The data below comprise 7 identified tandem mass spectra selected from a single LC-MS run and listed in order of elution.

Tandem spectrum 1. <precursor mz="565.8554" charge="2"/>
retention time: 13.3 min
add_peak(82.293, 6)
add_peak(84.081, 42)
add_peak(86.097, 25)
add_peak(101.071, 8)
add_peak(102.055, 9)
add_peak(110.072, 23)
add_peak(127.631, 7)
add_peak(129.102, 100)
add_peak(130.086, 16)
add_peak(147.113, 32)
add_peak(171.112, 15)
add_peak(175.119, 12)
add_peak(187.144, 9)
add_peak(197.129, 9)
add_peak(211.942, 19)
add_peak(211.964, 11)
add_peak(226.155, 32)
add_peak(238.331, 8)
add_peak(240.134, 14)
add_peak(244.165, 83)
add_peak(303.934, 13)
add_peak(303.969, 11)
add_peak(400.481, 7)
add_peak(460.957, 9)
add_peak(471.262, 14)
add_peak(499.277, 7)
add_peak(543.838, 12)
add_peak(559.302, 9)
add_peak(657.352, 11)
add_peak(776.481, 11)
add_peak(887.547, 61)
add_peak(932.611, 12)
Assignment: TPPRIPPKPK, very likely, 90%
Order not fixed by the main ion series: T1-P2, P3-K8
Ions assigned:
add_peak(82.293, 6) "none"
add_peak(84.081, 42) "imm K-NH3"
add_peak(86.097, 25) "imm L/I"
add_peak(101.071, 8) "none"
add_peak(102.055, 9) "none"
add_peak(110.072, 23) "none"
add_peak(127.631, 7) "none"
add_peak(129.102, 100) "y1-H2O"
add_peak(130.086, 16) "y1-NH3"
add_peak(147.113, 32) "y1"
add_peak(171.112, 15) "a2"
add_peak(175.119, 12) "none"
add_peak(187.144, 9) "none"
add_peak(197.129, 9) "none"
add_peak(211.942, 19) "none"
add_peak(211.964, 11) "none"
add_peak(226.155, 32) "y2-H2O"
add_peak(238.331, 8) "none"
add_peak(240.134, 14) "none"
add_peak(244.165, 83) "y2"
add_peak(303.934, 13) "none"
add_peak(303.969, 11) "none"
add_peak(400.481, 7) "none"
add_peak(460.957, 9) "none"
add_peak(471.262, 14) "none"
add_peak(499.277, 7) "none"
add_peak(543.838, 12) "none"
add_peak(559.302, 9) "none"
add_peak(657.352, 11) "none"
add_peak(776.481, 11) "none"
add_peak(887.547, 61) "b8"
add_peak(932.611, 12) "y8"

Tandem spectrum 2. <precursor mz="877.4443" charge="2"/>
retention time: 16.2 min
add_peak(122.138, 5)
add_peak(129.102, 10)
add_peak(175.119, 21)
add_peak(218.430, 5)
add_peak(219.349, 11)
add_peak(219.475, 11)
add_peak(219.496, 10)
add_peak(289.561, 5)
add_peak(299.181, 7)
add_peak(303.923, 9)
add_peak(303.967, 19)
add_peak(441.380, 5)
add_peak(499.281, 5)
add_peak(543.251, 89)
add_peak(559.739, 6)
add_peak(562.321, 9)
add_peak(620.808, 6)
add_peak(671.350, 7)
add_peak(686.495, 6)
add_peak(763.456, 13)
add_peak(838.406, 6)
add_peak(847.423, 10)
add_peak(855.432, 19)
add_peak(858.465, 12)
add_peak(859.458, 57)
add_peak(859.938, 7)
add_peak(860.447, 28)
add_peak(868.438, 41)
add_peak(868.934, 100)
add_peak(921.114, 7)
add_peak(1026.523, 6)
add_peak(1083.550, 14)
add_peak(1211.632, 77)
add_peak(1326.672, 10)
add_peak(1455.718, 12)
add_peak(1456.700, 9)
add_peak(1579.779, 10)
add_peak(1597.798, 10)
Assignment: AAREDKGTYTITASNR, very likely, 90%
Order not fixed by the main ion series: A1-R3, T8-N15
Ions assigned:
add_peak(122.138, 5) "none"
add_peak(129.102, 10) "none"
add_peak(175.119, 21) "y1"
add_peak(218.430, 5) "none"
add_peak(219.349, 11) "none"
add_peak(219.475, 11) "none"
add_peak(219.496, 10) "none"
add_peak(289.561, 5) "none"
add_peak(299.181, 7) "b3"
add_peak(303.923, 9) "none"
add_peak(303.967, 19) "none"
add_peak(441.380, 5) "none"
add_peak(499.281, 5) "none"
add_peak(543.251, 89) "b5"
add_peak(559.739, 6) "none"
add_peak(562.321, 9) "none"
add_peak(620.808, 6) "none"
add_peak(671.350, 7) "b6"
add_peak(686.495, 6) "none"
add_peak(763.456, 13) "none"
add_peak(838.406, 6) "none"
add_peak(847.423, 10) "none"
add_peak(855.432, 19) "none"
add_peak(858.465, 12) "none"
add_peak(859.458, 57) "none"
add_peak(859.938, 7) "none"
add_peak(860.447, 28) "none"
add_peak(868.438, 41) "precursor-H2O++"
add_peak(868.934, 100) "precursor-NH3++"
add_peak(921.114, 7) "none"
add_peak(1026.523, 6) "y9"
add_peak(1083.550, 14) "y10"
add_peak(1211.632, 77) "y11"
add_peak(1326.672, 10) "y12"
add_peak(1455.718, 12) "y13"
add_peak(1456.700, 9) "none"
add_peak(1579.779, 10) "b15"
add_peak(1597.798, 10) "none"

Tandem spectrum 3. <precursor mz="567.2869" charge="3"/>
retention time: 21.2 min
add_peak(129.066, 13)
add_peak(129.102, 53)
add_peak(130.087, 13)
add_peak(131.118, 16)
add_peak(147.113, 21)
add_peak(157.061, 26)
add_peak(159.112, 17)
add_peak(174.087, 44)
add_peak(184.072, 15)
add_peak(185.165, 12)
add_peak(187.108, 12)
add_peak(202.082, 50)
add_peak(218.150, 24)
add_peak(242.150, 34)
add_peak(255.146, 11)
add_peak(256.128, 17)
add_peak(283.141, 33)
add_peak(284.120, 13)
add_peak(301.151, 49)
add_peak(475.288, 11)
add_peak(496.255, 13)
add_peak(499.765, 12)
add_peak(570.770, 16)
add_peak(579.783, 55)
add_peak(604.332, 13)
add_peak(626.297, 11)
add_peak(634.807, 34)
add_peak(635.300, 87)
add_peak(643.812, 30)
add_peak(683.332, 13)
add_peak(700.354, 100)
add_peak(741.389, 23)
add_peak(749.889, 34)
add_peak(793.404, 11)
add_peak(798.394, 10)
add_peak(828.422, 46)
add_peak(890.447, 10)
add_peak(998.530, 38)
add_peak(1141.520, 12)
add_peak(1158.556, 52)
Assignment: NSVLQC[Carbamidomethyl]GISHEEKAK, near certain, 99%
Order not fixed by the main ion series: G7-I8, E12-K13
Ions assigned:
add_peak(129.066, 13) "none"
add_peak(129.102, 53) "y1-H2O"
add_peak(130.087, 13) "y1-NH3"
add_peak(131.118, 16) "none"
add_peak(147.113, 21) "y1"
add_peak(157.061, 26) "none"
add_peak(159.112, 17) "SV-CO internal"
add_peak(174.087, 44) "a2"
add_peak(184.072, 15) "b2-H2O"
add_peak(185.165, 12) "none"
add_peak(187.108, 12) "SV internal"
add_peak(202.082, 50) "b2"
add_peak(218.150, 24) "y2"
add_peak(242.150, 34) "LQ internal"
add_peak(255.146, 11) "none"
add_peak(256.128, 17) "none"
add_peak(283.141, 33) "b3-H2O"
add_peak(284.120, 13) "none"
add_peak(301.151, 49) "b3"
add_peak(475.288, 11) "y4"
add_peak(496.255, 13) "none"
add_peak(499.765, 12) "y9++"
add_peak(570.770, 16) "none"
add_peak(579.783, 55) "y10++"
add_peak(604.332, 13) "y5"
add_peak(626.297, 11) "none"
add_peak(634.807, 34) "y11-H2O++"
add_peak(635.300, 87) "y11-NH3++"
add_peak(643.812, 30) "y11++"
add_peak(683.332, 13) "none"
add_peak(700.354, 100) "y12++"
add_peak(741.389, 23) "y6"
add_peak(749.889, 34) "y13++"
add_peak(793.404, 11) "y14++"
add_peak(798.394, 10) "none"
add_peak(828.422, 46) "y7"
add_peak(890.447, 10) "none"
add_peak(998.530, 38) "y9"
add_peak(1141.520, 12) "none"
add_peak(1158.556, 52) "y10"

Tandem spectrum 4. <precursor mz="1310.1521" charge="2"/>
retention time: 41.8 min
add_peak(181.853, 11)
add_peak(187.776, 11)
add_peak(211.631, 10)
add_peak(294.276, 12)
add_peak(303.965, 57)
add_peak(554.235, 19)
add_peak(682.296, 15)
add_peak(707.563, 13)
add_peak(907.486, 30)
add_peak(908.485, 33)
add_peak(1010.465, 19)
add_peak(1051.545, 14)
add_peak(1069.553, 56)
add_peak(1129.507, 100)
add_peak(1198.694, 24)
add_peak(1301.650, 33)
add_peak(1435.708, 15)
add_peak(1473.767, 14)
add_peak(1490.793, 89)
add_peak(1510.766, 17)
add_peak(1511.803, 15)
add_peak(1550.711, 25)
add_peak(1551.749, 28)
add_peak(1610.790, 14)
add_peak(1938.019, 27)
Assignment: NSSGHAQGSAIVNVLDRPGPC[Carbamidomethyl]QNLK, very likely, 90%
Order not fixed by the main ion series: N1-A6, G8-I11, N13-L15, R17-K25
Ions assigned:
add_peak(181.853, 11) "none"
add_peak(187.776, 11) "none"
add_peak(211.631, 10) "none"
add_peak(294.276, 12) "none"
add_peak(303.965, 57) "none"
add_peak(554.235, 19) "b6"
add_peak(682.296, 15) "b7"
add_peak(707.563, 13) "none"
add_peak(907.486, 30) "none"
add_peak(908.485, 33) "none"
add_peak(1010.465, 19) "b11"
add_peak(1051.545, 14) "none"
add_peak(1069.553, 56) "y9"
add_peak(1129.507, 100) "none"
add_peak(1198.694, 24) "none"
add_peak(1301.650, 33) "precursor-NH3++"
add_peak(1435.708, 15) "b15"
add_peak(1473.767, 14) "none"
add_peak(1490.793, 89) "none"
add_peak(1510.766, 17) "y13"
add_peak(1511.803, 15) "none"
add_peak(1550.711, 25) "none"
add_peak(1551.749, 28) "none"
add_peak(1610.790, 14) "none"
add_peak(1938.019, 27) "y18"

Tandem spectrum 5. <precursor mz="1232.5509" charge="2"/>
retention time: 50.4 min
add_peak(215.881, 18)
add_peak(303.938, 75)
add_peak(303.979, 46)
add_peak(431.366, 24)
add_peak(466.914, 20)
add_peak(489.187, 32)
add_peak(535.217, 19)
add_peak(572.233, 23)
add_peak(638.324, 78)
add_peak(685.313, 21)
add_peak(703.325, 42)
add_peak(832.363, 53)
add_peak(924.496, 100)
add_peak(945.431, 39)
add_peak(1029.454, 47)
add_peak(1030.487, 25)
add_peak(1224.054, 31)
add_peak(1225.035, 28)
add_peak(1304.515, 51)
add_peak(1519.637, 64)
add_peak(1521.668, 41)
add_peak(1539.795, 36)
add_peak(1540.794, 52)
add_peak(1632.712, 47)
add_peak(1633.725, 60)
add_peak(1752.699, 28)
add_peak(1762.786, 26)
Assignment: YGMHTLEISKC[Carbamidomethyl]DFEDTAQYR, very likely, 90%
Order not fixed by the main ion series: Y1-H4, T5-L6, S9-K10, C11-D12, F13-D15, T16-R20
Ions assigned:
add_peak(215.881, 18) "none"
add_peak(303.938, 75) "none"
add_peak(303.979, 46) "none"
add_peak(431.366, 24) "none"
add_peak(466.914, 20) "none"
add_peak(489.187, 32) "b4"
add_peak(535.217, 19) "none"
add_peak(572.233, 23) "b5-H2O"
add_peak(638.324, 78) "y5"
add_peak(685.313, 21) "b6-H2O"
add_peak(703.325, 42) "b6"
add_peak(832.363, 53) "b7"
add_peak(924.496, 100) "none"
add_peak(945.431, 39) "b8"
add_peak(1029.454, 47) "y8"
add_peak(1030.487, 25) "none"
add_peak(1224.054, 31) "precursor-NH3++"
add_peak(1225.035, 28) "none"
add_peak(1304.515, 51) "y10"
add_peak(1519.637, 64) "y12"
add_peak(1521.668, 41) "none"
add_peak(1539.795, 36) "none"
add_peak(1540.794, 52) "none"
add_peak(1632.712, 47) "y13"
add_peak(1633.725, 60) "y13 isotope"
add_peak(1752.699, 28) "none"
add_peak(1762.786, 26) "none"

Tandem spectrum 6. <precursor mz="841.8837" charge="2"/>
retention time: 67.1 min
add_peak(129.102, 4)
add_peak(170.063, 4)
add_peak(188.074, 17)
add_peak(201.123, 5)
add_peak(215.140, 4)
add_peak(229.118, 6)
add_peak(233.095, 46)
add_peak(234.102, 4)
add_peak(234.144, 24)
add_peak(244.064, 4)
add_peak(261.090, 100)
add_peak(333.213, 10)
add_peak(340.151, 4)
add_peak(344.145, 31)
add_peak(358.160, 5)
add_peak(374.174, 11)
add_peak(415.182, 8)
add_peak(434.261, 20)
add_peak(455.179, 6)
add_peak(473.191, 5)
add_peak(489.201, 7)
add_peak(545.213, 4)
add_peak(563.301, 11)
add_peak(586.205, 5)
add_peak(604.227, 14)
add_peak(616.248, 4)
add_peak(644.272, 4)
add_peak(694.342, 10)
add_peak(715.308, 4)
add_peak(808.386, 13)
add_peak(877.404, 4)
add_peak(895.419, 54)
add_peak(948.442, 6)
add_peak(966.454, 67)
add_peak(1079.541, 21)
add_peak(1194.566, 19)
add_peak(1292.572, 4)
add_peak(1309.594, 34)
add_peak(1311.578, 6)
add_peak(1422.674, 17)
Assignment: MEIDDLASNMETVSK, near certain, 99%
Order not fixed by the main ion series: M1-E2, S14-K15
Ions assigned:
add_peak(129.102, 4) "y1-H2O"
add_peak(170.063, 4) "none"
add_peak(188.074, 17) "none"
add_peak(201.123, 5) "TV internal"
add_peak(215.140, 4) "none"
add_peak(229.118, 6) "ID internal"
add_peak(233.095, 46) "a2"
add_peak(234.102, 4) "none"
add_peak(234.144, 24) "y2"
add_peak(244.064, 4) "none"
add_peak(261.090, 100) "b2"
add_peak(333.213, 10) "y3"
add_peak(340.151, 4) "EID-H2O internal"
add_peak(344.145, 31) "IDD internal"
add_peak(358.160, 5) "EID internal"
add_peak(374.174, 11) "b3"
add_peak(415.182, 8) "DDLA internal"
add_peak(434.261, 20) "y4"
add_peak(455.179, 6) "none"
add_peak(473.191, 5) "EIDD internal"
add_peak(489.201, 7) "b4"
add_peak(545.213, 4) "none"
add_peak(563.301, 11) "y5"
add_peak(586.205, 5) "none"
add_peak(604.227, 14) "b5"
add_peak(616.248, 4) "none"
add_peak(644.272, 4) "none"
add_peak(694.342, 10) "y6"
add_peak(715.308, 4) "none"
add_peak(808.386, 13) "y7"
add_peak(877.404, 4) "y8-H2O"
add_peak(895.419, 54) "y8"
add_peak(948.442, 6) "y9-H2O"
add_peak(966.454, 67) "y9"
add_peak(1079.541, 21) "y10"
add_peak(1194.566, 19) "y11"
add_peak(1292.572, 4) "y12-NH3"
add_peak(1309.594, 34) "y12"
add_peak(1311.578, 6) "none"
add_peak(1422.674, 17) "y13"

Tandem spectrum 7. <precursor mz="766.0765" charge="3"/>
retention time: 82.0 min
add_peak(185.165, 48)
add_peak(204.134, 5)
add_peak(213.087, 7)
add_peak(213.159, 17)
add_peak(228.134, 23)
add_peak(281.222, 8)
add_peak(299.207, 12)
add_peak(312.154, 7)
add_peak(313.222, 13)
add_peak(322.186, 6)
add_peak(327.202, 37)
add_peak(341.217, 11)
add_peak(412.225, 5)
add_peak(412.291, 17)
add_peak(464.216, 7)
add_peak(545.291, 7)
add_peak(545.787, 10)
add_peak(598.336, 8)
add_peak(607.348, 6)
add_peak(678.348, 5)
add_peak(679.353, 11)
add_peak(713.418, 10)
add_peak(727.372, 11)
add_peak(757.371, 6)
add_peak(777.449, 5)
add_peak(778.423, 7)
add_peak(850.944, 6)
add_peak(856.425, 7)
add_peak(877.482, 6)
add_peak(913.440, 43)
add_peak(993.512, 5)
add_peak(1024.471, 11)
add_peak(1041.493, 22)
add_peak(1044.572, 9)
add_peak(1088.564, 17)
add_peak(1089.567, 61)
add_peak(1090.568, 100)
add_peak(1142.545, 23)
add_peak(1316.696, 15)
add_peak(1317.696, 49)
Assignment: VKSLDAVITNLTQGEEYLFR, very likely, 90%
Order not fixed by the main ion series: V1-V7, I8-L11, Y17-L18, F19-R20
Ions assigned:
add_peak(185.165, 48) "none"
add_peak(204.134, 5) "none"
add_peak(213.087, 7) "none"
add_peak(213.159, 17) "none"
add_peak(228.134, 23) "none"
add_peak(281.222, 8) "none"
add_peak(299.207, 12) "none"
add_peak(312.154, 7) "none"
add_peak(313.222, 13) "none"
add_peak(322.186, 6) "y2"
add_peak(327.202, 37) "none"
add_peak(341.217, 11) "none"
add_peak(412.225, 5) "none"
add_peak(412.291, 17) "none"
add_peak(464.216, 7) "none"
add_peak(545.291, 7) "none"
add_peak(545.787, 10) "none"
add_peak(598.336, 8) "y4"
add_peak(607.348, 6) "none"
add_peak(678.348, 5) "none"
add_peak(679.353, 11) "none"
add_peak(713.418, 10) "b7"
add_peak(727.372, 11) "y5"
add_peak(757.371, 6) "none"
add_peak(777.449, 5) "none"
add_peak(778.423, 7) "none"
add_peak(850.944, 6) "none"
add_peak(856.425, 7) "y6"
add_peak(877.482, 6) "none"
add_peak(913.440, 43) "y7"
add_peak(993.512, 5) "none"
add_peak(1024.471, 11) "y8-NH3"
add_peak(1041.493, 22) "y8"
add_peak(1044.572, 9) "none"
add_peak(1088.564, 17) "none"
add_peak(1089.567, 61) "none"
add_peak(1090.568, 100) "y19-NH3++"
add_peak(1142.545, 23) "y9"
add_peak(1316.696, 15) "none"
add_peak(1317.696, 49) "none"

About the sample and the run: Sample: Mus musculus. Enzyme used for proteolysis: trypsin. Spectra from Q Exactive HF, fragmentation method HCD.